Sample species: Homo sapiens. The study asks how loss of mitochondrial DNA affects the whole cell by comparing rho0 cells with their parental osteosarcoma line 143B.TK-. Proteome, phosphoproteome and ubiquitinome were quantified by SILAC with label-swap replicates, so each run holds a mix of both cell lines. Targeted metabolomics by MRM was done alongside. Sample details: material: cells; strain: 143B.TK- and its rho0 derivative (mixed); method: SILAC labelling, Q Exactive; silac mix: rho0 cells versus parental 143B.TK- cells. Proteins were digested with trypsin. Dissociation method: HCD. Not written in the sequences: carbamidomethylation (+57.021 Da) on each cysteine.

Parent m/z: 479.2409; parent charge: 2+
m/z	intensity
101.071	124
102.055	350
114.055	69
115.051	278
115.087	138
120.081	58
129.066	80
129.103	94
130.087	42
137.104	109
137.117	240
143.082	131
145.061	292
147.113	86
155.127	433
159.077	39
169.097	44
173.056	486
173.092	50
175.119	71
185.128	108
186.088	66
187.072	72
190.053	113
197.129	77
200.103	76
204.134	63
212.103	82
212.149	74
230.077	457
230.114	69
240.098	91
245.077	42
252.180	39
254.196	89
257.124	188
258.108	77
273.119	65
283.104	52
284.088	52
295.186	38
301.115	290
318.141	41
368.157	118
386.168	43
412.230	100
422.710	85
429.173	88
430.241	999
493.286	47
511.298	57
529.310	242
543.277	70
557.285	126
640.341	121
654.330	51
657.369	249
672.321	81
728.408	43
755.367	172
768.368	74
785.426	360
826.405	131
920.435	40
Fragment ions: y4 at 430.241, b1 at 173.056, b2 at 230.077, y8 at 785.426, immonium E at 102.055, a1 at 145.061, b3 at 301.115, y6 at 657.369, y5 at 529.310, GAQ internal at 257.124, immonium Q at 101.071, y6-NH3 at 640.341, y4-H2O at 412.230, b4 at 429.173, GA internal at 129.066, VP internal at 197.129, AQ internal at 200.103, y1 at 175.119, a3 at 273.119, y5-H2O at 511.298, b3-H2O at 283.104, y7 at 728.408, TG internal at 159.077
Potential peptides:
- [+43.0058]-EGAQVPTGR (confidence 0.99)
Modifications: carbamylation on the N-terminus
Chemical formula: C38H64N14O15
Calculated mass: 956.4676 Da
Precursor mass error: -0.3 ppm
Bond coverage: 6 of 8
Organism: Homo sapiens
Stretches of unproven order: P6-G8